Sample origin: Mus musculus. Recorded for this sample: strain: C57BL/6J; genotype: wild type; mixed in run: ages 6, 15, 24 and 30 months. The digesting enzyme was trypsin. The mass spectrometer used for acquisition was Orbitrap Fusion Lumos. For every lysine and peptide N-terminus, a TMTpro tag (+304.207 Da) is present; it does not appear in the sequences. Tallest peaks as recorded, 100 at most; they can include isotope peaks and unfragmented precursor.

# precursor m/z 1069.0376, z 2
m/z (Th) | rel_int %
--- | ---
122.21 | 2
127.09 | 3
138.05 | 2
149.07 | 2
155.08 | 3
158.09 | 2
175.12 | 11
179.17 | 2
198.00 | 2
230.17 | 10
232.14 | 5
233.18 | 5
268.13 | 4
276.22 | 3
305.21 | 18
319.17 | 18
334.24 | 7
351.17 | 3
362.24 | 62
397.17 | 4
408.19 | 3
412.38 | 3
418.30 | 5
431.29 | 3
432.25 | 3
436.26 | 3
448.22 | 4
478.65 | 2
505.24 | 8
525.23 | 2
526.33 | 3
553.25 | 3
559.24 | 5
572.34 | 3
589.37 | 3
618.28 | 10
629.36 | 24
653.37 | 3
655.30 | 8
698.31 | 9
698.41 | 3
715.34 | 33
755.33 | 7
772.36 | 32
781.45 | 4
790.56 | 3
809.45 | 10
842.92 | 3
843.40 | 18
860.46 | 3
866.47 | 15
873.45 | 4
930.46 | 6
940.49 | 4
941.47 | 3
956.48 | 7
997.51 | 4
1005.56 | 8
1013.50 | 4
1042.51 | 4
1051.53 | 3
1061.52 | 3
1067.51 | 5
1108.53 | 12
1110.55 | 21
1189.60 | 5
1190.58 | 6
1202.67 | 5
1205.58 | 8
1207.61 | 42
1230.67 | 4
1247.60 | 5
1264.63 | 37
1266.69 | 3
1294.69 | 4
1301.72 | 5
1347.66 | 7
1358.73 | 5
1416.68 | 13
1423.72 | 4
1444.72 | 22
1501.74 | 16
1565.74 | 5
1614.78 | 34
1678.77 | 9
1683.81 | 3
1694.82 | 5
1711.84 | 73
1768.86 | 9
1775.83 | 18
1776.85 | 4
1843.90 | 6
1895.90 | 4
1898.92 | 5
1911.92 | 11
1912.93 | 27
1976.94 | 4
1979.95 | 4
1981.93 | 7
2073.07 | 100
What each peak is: internal GP-CO at 127.09 | internal GP at 155.08 | y1-NH3 at 158.09 | y1 at 175.12 | y2 at 232.14 | internal PP(+15.99)G at 268.13 | tag ion at 305.21 | y3 at 319.17 | a1 at 334.24 | b1 at 362.24 | internal PP(+15.99)GE at 397.17 | a2 at 431.29 | internal PPGLA at 436.26 | y4 at 448.22 | y5 at 505.24 | internal PM(+15.99)GPPG at 553.25 | b3 at 572.34 | y6 at 618.28 | b4 at 629.36 | y7-NH3 at 698.31 | y7 at 715.34 | y8-NH3 at 755.33 | y8 at 772.36 | b6-CH4SO at 809.45 | y9 at 843.40 | b7-CH4SO at 866.47 | b6 at 873.45 | b7 at 930.46 | y10 at 956.48 | y11 at 1013.50 | y12 at 1110.55 | y13-H2O at 1189.60 | y13-NH3 at 1190.58 | y13 at 1207.61 | b11-CH4SO at 1230.67 | y14-NH3 at 1247.60 | y14 at 1264.63 | b11 at 1294.69 | b12-CH4SO at 1301.72 | y15-CH4SO at 1347.66 | b13-CH4SO at 1358.73 | y16-CH4SO at 1444.72 | y17-CH4SO at 1501.74 | y17 at 1565.74 | y18-CH4SO at 1614.78 | y18 at 1678.77 | y19-CH4SO at 1711.84 | y19 at 1775.83 | y19 13C at 1776.85
Proposed peptide: GPP(+15.99)GPM(+15.99)GPPGLAGPP(+15.99)GESGR
Conf.: medium
Could also be: GPP(+15.99)GP(+15.99)MGPPGLAGPP(+15.99)GESGR - very low
Protein match: Collagen alpha-1(I) chain (Col1a1, P11087) | Protein positions: 984-1003 | Measured neutral mass: 2136.061 Da